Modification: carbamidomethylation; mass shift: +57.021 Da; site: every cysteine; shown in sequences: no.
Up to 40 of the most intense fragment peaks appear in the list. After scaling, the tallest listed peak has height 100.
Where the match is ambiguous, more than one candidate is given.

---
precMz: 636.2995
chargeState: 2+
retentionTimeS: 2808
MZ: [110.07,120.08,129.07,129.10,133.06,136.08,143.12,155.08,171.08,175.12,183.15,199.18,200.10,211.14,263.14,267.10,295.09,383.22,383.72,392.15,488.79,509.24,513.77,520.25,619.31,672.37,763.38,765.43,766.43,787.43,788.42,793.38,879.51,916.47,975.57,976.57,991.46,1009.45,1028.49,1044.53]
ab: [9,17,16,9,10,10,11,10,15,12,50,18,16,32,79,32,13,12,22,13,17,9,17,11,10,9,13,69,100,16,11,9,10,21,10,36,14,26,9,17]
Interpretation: GAALDVHESEPF
P(correct): 60%
Observed mass: 1270.584 Da
Labelled peaks: Imm-H (110.07); Imm-F (120.08); b2 (129.07); b3 (200.10); y2 (263.14); b8 (793.38); b10-H2O (991.46); b10 (1009.45)

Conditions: Sampled organism(s): Rattus norvegicus. Experimental condition: material: decellularized polycaprolactone fiber reinforced biotube. The protease used was trypsin. Fragment spectra were generated by HCD and measured on Orbitrap Fusion.